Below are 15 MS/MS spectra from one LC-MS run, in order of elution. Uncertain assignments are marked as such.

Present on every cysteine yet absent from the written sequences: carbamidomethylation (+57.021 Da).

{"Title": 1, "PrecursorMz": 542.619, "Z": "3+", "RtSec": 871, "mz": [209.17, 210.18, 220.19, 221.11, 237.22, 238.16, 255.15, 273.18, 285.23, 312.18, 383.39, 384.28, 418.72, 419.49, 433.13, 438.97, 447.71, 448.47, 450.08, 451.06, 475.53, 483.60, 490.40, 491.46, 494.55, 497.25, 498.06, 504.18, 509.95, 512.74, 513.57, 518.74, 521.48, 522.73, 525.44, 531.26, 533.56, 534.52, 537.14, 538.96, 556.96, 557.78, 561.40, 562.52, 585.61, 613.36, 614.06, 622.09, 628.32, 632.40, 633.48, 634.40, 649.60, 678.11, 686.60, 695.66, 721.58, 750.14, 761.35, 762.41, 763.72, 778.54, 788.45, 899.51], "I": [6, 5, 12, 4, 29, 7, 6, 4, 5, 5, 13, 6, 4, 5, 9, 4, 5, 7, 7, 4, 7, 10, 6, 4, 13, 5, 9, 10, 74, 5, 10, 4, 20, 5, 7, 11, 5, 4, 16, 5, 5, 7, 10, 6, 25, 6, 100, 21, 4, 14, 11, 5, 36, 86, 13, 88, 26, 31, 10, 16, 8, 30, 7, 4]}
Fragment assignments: {"490.40": "y4", "561.40": "y5 +A", "632.40": "y6 +A", "761.35": "y7 +E", "237.22": "b2 +VH", "433.13": "b7^2", "497.25": "b8^2 +E", "209.17": "a2"}
Possible peptides:
* VHFKNTHEAAMALR at M+1 (more likely than not)
* VHFKN(+0.98)THEAAMALR (less likely)
The extra dalton could be deamidation or an isotope peak.
Taxon: Caenorhabditis elegans

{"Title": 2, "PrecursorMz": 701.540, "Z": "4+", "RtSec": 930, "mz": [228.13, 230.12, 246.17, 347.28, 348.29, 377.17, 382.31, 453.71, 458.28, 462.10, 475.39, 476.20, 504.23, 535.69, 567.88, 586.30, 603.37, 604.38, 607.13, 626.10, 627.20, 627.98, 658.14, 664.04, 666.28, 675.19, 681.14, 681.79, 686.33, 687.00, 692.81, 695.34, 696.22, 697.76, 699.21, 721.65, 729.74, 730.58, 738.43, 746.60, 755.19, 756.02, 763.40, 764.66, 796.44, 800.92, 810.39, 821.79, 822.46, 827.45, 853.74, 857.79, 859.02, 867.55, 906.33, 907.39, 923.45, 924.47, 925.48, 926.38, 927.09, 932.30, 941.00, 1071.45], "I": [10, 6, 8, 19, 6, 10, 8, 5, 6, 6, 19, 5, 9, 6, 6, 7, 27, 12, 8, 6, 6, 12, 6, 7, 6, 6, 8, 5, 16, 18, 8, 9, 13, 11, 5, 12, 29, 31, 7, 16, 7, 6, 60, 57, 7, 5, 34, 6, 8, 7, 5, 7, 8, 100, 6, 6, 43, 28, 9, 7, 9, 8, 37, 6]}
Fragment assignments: {"246.17": "y2 +AR", "347.28": "y3 +T", "603.37": "y5 +QQ", "763.40": "y6 +C", "382.31": "y6^2", "923.45": "y7 +C", "729.74": "b13^2", "800.92": "b14-H2O^2", "228.13": "b2 or y2-H2O", "475.39": "y4 or b4", "686.33": "b12^2 or b6-NH3", "924.47": "y7 isotope"}
Possible peptides:
* VKCSEVATHDEDSCNFCCQQTAR at M+1 (highly likely)
Mods: only the fixed ones | Taxon: Caenorhabditis elegans

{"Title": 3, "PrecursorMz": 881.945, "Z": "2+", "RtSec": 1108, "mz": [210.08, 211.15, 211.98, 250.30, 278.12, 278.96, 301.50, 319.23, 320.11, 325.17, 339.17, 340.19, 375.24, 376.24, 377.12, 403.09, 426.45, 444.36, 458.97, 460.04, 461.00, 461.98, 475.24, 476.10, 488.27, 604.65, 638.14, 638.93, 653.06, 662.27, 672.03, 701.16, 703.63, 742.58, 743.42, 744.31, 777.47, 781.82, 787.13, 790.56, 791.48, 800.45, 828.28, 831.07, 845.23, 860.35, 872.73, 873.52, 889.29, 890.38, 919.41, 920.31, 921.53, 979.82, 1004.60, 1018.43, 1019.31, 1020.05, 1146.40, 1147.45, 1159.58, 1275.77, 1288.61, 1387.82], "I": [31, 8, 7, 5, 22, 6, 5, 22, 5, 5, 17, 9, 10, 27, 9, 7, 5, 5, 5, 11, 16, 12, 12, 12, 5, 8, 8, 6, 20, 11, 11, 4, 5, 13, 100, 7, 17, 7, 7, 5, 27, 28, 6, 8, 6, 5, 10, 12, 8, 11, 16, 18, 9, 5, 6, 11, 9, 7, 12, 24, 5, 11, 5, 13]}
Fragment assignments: {"319.23": "y2 +HY", "376.24": "y3 +G", "475.24": "y4 +V", "889.29": "y8", "1018.43": "y9 +E", "638.14": "y11^2 +KK", "1387.82": "y12 +L", "278.12": "b2 +YN", "375.24": "b3 +P", "488.27": "b4 +L", "873.52": "b7 +KKE", "872.73": "prec-H2O^2", "377.12": "y3 isotope"}
Possible peptides:
* YNPLKKEGEVEVGHY at M+1 (almost certain)
Mods: none | Taxon: Caenorhabditis elegans

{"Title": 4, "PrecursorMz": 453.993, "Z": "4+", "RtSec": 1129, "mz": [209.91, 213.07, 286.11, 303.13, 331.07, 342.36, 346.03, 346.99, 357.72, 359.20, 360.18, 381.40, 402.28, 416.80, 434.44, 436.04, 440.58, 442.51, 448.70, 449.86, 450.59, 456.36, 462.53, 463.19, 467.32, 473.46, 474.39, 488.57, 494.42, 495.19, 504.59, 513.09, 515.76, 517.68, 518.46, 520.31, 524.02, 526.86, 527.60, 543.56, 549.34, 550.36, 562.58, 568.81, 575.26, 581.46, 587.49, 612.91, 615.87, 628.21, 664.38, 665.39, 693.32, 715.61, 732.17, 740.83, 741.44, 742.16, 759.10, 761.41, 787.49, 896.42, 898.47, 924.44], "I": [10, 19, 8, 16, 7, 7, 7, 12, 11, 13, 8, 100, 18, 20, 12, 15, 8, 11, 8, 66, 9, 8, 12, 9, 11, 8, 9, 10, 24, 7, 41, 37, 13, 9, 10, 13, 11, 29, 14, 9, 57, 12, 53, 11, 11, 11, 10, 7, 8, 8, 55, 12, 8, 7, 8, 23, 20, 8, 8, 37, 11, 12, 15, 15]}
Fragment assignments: {"303.13": "y2 +QR", "402.28": "y3 +V", "549.34": "y4 +F", "664.38": "y5 +D", "761.41": "y6 +P", "381.40": "y6^2", "898.47": "y7 +H", "740.83": "y12^2", "562.58": "y14^3 +GF", "526.86": "b9^2", "575.26": "b10^2 +P", "504.59": "b13^3 +DFV", "550.36": "y4 isotope", "665.39": "y5 isotope"}
Possible peptides:
* KGFPN(+0.98)RTLHPDFVQR (highly likely)
Mods: deamidation on N5

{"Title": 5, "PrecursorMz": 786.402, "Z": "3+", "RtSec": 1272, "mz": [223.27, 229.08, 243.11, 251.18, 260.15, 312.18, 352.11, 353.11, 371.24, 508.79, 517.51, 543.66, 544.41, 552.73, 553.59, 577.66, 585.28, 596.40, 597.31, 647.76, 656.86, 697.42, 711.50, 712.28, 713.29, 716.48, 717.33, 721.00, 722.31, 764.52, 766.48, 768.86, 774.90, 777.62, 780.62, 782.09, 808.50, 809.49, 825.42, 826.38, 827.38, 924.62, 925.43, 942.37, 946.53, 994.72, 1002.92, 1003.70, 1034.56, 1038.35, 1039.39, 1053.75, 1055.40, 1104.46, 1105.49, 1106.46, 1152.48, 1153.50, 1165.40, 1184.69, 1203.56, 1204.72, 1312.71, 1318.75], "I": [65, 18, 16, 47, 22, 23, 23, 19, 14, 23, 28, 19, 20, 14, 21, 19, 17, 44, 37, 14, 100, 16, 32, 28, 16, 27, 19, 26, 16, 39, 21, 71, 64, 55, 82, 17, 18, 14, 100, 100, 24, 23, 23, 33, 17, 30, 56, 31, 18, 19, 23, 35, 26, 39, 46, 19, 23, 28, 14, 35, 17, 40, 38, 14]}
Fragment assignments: {"312.18": "y2 +HR", "596.40": "y5 +GNL", "711.50": "y6 +D", "825.42": "y7 +N", "924.62": "y8 +V", "1152.48": "y10 +NN", "1002.92": "y18^2", "251.18": "b2 +SY", "352.11": "b3 +T", "946.53": "b8", "517.51": "b9^2 +S", "552.73": "b10^2 +A", "1203.56": "b11 +V", "716.48": "b13^2 +NN", "808.50": "y7-NH3", "223.27": "a2"}
Possible peptides:
* SYTPVREISAVNNVNDGNLHR at M+2 (highly likely)
* SYTPVREISAVNNVNDGN(+0.98)LHR at M+1 (less likely)
The extra dalton could be deamidation or an isotope peak.
Mods: none | Taxon: Caenorhabditis elegans

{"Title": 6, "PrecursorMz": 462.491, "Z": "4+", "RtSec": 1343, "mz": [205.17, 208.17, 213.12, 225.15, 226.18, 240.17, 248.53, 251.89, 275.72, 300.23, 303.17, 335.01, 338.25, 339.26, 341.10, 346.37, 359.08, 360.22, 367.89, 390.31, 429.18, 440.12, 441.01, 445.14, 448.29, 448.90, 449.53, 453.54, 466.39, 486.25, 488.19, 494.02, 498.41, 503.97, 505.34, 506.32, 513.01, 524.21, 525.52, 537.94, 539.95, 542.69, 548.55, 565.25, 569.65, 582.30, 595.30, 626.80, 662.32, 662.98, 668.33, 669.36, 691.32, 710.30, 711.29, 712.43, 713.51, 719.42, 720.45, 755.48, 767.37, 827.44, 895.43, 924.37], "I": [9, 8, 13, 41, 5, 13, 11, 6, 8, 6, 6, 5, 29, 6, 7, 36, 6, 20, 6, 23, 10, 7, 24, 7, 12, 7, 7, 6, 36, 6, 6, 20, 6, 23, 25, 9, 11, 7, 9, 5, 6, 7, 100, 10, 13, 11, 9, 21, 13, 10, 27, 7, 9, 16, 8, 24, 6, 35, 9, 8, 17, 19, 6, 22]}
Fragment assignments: {"303.17": "y2 +KR", "390.31": "y3 +S", "505.34": "y4 +N(+0.98)", "668.33": "y5 +Y", "767.37": "y6 +V", "895.43": "y7 +K", "513.01": "y8^2 +E", "569.65": "y9^2 +I", "626.80": "y10^2 +D", "662.32": "y11^2 +A", "755.48": "y12^2 +W", "225.15": "b2 +SH", "338.25": "b3 +L", "524.21": "b4 +W", "595.30": "b5 +A", "710.30": "b6 +D", "448.29": "y7^2 or b11^3", "503.97": "y8-H2O^2 or y12^3", "669.36": "y5 isotope", "711.29": "b6 isotope"}
Possible peptides:
* SHLWADIEKVYN(+0.98)SKR (almost certain)
Mods: deamidation on N12 | Taxon: Caenorhabditis elegans

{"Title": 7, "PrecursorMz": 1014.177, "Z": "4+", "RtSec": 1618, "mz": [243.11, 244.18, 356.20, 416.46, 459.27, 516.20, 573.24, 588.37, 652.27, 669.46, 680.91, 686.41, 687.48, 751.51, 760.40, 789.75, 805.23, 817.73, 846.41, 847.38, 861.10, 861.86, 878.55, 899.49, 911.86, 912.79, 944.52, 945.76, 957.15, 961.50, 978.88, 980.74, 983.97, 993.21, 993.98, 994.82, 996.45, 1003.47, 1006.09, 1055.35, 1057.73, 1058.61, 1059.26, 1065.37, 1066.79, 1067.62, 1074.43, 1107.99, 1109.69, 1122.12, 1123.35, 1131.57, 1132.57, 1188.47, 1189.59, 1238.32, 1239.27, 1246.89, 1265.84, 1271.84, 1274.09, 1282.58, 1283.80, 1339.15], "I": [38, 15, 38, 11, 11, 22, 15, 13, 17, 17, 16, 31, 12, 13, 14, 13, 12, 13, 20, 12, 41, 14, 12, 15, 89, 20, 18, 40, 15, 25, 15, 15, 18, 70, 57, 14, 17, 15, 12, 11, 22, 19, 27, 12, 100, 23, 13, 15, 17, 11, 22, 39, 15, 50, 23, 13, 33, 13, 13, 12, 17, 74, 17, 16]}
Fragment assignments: {"459.27": "y3 +FHR", "588.37": "y4 +E", "760.40": "y12^2", "911.86": "y15^2 +TSD", "1066.79": "y17^2 +FY", "1188.47": "y19^2 +NE", "1239.27": "y20^2 +T", "1282.58": "y21^2 +S", "243.11": "b2 +NQ", "356.20": "b3 +L", "516.20": "b4 +C", "573.24": "b5 +G", "686.41": "b6 +L", "846.41": "b7 +C", "961.50": "b17^2", "1131.57": "y18^2 or b10", "687.48": "b6 isotope", "847.38": "b7 isotope"}
Possible peptides:
* NQLCGLCGNNDDESTNEFYTSDN(+0.98)TETKDIEEFHR (more likely than not)
* NQLCGLCGNNDDESTNEFYTSDNTETKDIEEFHR at M+1 (less likely)
The extra dalton could be deamidation or an isotope peak.
Taxon: Caenorhabditis elegans

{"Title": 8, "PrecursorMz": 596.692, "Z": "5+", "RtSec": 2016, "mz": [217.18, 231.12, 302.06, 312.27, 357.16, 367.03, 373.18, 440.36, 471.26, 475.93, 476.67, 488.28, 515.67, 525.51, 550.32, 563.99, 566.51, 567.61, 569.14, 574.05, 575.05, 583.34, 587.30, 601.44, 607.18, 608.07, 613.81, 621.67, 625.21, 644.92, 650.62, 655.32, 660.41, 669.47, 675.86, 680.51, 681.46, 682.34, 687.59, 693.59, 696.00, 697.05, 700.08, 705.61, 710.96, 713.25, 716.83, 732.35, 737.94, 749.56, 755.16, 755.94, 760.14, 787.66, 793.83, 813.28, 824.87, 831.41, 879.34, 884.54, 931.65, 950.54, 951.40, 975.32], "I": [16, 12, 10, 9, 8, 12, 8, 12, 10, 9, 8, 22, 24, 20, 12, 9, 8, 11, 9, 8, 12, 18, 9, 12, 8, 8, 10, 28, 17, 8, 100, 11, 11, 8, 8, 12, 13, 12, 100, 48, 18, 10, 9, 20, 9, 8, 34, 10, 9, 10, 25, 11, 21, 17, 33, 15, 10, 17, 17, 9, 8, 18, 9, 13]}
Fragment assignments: {"312.27": "y2 +HR", "440.36": "y3 +K", "732.35": "y5 +YE", "950.54": "y7 +AF", "475.93": "y7^2", "525.51": "y8^2 +V", "660.41": "y11^2 +AAQ", "760.14": "y13^2 +KA", "931.65": "y16^2 +DVE", "975.32": "y17^2 +S", "650.62": "y17^3", "716.83": "y19^3 +AQ", "793.83": "y21^3 +DD", "373.18": "b3 +LMQ", "488.28": "b4 +D", "601.44": "b5 +L", "831.41": "b7 +DD", "471.26": "b4-NH3", "217.18": "a2", "583.34": "b5-H2O or y15^3", "951.40": "y7 isotope"}
Possible peptides:
* LMQDLDDAQSDVEKAAAQVAFYEKHR at M+1 (almost certain)
Mods: none | Taxon: Caenorhabditis elegans

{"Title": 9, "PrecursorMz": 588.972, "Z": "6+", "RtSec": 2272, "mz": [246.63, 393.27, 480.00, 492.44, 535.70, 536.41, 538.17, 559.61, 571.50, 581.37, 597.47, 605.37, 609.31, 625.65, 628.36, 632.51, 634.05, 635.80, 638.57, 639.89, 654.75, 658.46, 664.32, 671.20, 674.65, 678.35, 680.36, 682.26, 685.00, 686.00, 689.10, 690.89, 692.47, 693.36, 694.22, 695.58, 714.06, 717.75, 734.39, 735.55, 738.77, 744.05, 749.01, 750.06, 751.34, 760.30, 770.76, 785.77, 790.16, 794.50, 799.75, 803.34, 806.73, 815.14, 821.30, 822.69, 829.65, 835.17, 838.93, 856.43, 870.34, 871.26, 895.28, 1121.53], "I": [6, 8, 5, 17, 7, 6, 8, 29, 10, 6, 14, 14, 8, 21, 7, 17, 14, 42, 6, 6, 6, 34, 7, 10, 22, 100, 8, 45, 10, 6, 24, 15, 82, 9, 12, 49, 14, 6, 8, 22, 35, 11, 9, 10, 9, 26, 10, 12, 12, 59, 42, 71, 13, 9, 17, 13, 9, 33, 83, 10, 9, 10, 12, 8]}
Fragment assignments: {"393.27": "y3 +FAR", "605.37": "y5 +IV", "734.39": "y6 +E", "821.30": "y7 +S", "480.00": "y8^2 +H", "1121.53": "y9 +Y", "625.65": "y10^2 +K", "682.26": "y11^2 +I", "738.77": "y12^2 +I", "895.28": "y15^2 +LAE", "639.89": "y16^3 +Q", "678.35": "y17^3 +D", "751.34": "b8", "749.01": "b14^2", "806.73": "b15^2 +D", "538.17": "b15^3", "870.34": "b16^2 +Q", "492.44": "y4 or b5", "803.34": "b22^3 or y13^2"}
Possible peptides:
* AAVIHGSDLREMSEDQLAEIIKYHSEIVFAR at M+1 (almost certain)
Mods: none | Taxon: Caenorhabditis elegans

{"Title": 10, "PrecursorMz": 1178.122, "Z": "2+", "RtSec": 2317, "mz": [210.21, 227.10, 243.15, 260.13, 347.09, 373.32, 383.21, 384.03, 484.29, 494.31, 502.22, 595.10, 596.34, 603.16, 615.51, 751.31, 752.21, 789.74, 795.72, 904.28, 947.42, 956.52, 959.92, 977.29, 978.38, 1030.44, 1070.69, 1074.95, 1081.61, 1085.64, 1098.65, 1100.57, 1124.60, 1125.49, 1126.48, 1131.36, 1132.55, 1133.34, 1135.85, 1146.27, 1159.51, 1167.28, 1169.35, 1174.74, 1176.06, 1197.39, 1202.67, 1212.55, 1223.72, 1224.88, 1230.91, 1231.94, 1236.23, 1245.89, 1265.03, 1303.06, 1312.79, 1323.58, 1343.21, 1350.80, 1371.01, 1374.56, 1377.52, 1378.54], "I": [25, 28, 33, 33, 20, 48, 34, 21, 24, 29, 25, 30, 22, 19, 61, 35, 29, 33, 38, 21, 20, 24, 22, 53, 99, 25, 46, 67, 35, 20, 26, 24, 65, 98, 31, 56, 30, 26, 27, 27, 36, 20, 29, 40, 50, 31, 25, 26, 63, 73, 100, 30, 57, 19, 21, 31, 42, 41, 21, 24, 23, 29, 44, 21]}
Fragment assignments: {"347.09": "y3 +TVK", "494.31": "y4 +F", "595.10": "y5 +T", "751.31": "y7 +GV", "977.29": "y9 +PE", "1124.60": "y10 +F", "1223.72": "y11 +V", "260.13": "b2 +MK", "373.32": "b3 +L", "615.51": "b5 +IE", "1377.52": "b12", "243.15": "b2-NH3", "1212.55": "b11-H2O", "1202.67": "a11", "1378.54": "b12 isotope"}
Possible peptides:
* MKLIESNDTVVFPEGVTFTVK at M+1 (almost certain)
Mods: none | Taxon: Caenorhabditis elegans

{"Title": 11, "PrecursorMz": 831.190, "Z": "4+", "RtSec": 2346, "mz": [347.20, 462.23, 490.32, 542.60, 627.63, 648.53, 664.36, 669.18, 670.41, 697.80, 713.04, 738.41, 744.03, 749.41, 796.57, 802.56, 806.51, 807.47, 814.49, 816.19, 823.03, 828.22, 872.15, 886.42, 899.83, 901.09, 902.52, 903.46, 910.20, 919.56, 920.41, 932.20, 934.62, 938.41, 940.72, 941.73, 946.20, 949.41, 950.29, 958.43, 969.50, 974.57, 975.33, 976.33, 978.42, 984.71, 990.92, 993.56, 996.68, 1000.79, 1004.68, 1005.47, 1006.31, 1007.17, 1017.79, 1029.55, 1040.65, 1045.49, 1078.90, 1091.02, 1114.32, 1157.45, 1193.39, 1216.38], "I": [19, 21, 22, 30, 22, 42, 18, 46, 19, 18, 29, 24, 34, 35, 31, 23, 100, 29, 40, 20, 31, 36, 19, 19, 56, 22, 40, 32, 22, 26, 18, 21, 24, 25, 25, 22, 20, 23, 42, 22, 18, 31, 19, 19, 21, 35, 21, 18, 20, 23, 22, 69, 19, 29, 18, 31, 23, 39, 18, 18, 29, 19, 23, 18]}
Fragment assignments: {"347.20": "y3 +TAR", "462.23": "y4 +D", "648.53": "y6 +SV", "749.41": "y7 +T", "806.51": "y8 +G", "919.56": "y9 +L", "901.09": "y17^2", "949.41": "y18^2 +P", "796.57": "b8", "996.68": "b10 +SL", "669.18": "b13^2 +IQV", "1004.68": "b20^2", "902.52": "b18^2 or y9-NH3", "807.47": "y8 isotope", "920.41": "y9 isotope"}
Possible peptides:
* KGAIKLNASLIQVSPPDAFGFCSLGTSVDTAR at M+1 (almost certain)
Mods: only the fixed ones | Taxon: Caenorhabditis elegans

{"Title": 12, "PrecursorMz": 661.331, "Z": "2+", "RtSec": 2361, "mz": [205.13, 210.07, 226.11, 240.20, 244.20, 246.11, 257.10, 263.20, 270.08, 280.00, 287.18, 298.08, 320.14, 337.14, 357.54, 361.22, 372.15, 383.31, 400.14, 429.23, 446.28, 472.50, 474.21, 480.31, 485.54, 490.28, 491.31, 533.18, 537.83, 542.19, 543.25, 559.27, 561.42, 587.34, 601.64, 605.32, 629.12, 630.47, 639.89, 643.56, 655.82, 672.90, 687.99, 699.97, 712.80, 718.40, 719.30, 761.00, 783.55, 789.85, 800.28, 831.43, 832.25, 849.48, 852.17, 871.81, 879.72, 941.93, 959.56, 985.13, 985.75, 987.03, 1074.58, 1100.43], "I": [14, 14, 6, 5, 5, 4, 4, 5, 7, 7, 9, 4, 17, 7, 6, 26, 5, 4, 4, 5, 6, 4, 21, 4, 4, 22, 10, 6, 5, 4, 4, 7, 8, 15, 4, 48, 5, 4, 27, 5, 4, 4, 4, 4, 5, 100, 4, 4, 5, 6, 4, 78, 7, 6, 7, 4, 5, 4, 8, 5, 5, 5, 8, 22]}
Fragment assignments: {"361.22": "y2 +WR", "490.28": "y3 +E", "605.32": "y4 +D", "718.40": "y5 +I", "831.43": "y6 +I", "559.27": "y8^2 +DK(+43.01)", "205.13": "b2 +GF", "320.14": "b3 +D", "474.21": "b4-NH3", "587.34": "b5-NH3", "719.30": "y5 isotope", "832.25": "y6 isotope"}
Possible peptides:
* GFDK(+43.01)IIDEWR (more likely than not)

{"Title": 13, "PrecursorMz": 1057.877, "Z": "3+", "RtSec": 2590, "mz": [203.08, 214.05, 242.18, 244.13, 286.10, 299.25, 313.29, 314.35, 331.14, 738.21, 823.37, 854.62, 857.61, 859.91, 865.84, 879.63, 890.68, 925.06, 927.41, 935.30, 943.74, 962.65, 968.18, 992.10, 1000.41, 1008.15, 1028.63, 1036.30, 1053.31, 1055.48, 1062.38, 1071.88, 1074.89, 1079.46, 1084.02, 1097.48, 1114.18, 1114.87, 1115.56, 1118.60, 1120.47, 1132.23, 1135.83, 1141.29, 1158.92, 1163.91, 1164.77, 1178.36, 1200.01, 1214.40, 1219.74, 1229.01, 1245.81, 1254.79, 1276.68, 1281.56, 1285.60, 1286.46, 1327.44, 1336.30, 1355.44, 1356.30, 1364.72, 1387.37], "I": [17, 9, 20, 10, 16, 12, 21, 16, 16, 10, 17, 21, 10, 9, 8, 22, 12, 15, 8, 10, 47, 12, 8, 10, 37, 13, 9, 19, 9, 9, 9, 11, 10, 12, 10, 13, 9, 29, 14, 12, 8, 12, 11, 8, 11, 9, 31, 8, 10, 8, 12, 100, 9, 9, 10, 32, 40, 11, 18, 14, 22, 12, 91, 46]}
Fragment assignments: {"203.08": "y2 +LA", "331.14": "y3 +Q", "1115.56": "y11", "823.37": "b15^2", "1000.41": "b18^2 +LQI", "1114.87": "b21^2 +GGD", "1164.77": "b22^2 +V", "1229.01": "b23^2 +E", "1336.30": "b25^2 +IT", "1364.72": "b26^2 +G", "1276.68": "b24-H2O^2", "943.74": "b17^2 or y9", "1285.60": "y13 or b24^2"}
Possible peptides:
* FASYAHRLSPDEVN(+0.98)GLQIGGDVEITGIQLA (more likely than not)
* FASYAHRLSPDEVNGLQIGGDVEITGIQLA at M+1 (less likely)
The extra dalton could be deamidation or an isotope peak.
Taxon: Caenorhabditis elegans

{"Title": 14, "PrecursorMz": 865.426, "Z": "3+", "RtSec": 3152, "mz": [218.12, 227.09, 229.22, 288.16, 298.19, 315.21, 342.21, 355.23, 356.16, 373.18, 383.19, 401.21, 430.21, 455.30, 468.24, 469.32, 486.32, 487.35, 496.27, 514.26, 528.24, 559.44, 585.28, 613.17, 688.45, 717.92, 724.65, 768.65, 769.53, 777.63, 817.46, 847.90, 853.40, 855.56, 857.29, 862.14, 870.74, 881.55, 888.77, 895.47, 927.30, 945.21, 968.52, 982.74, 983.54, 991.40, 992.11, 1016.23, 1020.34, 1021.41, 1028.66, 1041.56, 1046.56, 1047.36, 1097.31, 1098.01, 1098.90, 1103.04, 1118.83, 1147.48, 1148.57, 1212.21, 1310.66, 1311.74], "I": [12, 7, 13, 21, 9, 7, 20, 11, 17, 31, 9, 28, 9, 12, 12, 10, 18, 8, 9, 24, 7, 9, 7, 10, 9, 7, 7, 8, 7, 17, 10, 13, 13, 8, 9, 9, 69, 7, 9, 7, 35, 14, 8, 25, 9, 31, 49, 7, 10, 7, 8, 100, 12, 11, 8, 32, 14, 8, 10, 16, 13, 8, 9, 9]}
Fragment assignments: {"218.12": "y2 +AK", "559.44": "y6", "688.45": "y7 +E", "817.46": "y8 +E", "1046.56": "y10 +TQ", "1147.48": "y11 +T", "1310.66": "y12 +Y", "777.63": "y14^2 +QD", "870.74": "y15^2 +W", "927.30": "y16^2 +I", "991.40": "y17^2 +E", "1098.01": "y19^2 +LV", "288.16": "b3 +GN(+0.98)D", "401.21": "b4 +L", "514.26": "b5 +L", "855.56": "b8 +VEI", "1041.56": "b9 +W", "724.65": "b12^2 +QDY", "383.19": "b4-H2O", "496.27": "b5-H2O", "373.18": "a4", "1148.57": "y11 isotope", "1311.74": "y12 isotope"}
Possible peptides:
* GN(+0.98)DLLVEIWQDYTTQEEAAAKAK (highly likely)
Mods: deamidation on N2 | Taxon: Caenorhabditis elegans

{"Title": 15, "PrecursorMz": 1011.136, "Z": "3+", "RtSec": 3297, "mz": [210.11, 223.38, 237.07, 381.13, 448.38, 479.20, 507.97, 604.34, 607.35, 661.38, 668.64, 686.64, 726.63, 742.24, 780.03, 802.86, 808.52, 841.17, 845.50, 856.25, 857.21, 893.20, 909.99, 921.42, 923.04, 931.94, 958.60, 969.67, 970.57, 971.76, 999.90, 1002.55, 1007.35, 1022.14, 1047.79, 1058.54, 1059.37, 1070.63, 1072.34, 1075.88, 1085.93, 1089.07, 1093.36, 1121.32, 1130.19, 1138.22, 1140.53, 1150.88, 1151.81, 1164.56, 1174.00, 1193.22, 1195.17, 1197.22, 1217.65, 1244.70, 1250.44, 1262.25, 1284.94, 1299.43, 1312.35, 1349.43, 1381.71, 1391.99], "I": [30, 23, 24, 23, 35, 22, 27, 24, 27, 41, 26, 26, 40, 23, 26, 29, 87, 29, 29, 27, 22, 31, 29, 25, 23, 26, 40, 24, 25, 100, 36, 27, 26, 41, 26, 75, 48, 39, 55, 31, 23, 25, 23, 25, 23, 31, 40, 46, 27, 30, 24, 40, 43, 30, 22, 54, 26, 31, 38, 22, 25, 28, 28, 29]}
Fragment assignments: {"448.38": "y4", "604.34": "y6 +GV", "661.38": "y7 +G", "808.52": "y8 +F", "971.76": "y9 +Y", "1058.54": "y10 +S", "1244.70": "y11 +W", "1391.99": "y12 +F", "1284.94": "y22^2", "237.07": "b2 +VH", "921.42": "b8", "726.63": "b12^2", "1059.37": "y10 isotope"}
Possible peptides:
* VHILDDVEWDNDSTFWSYFGGVSSVR at M+1 (almost certain)
Mods: none | Taxon: Caenorhabditis elegans

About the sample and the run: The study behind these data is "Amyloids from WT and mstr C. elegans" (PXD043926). Source organism: Caenorhabditis elegans. The study profiles the amyloid proteome of Caenorhabditis elegans, comparing wild-type (N2) worms with an mstr strain. Amyloids were enriched from young adult worms and analysed by bottom-up proteomics. Digestion of the proteins employed trypsin. Setup: Orbitrap Fusion Lumos, HCD. Fragment tolerance: 0.5 m/z.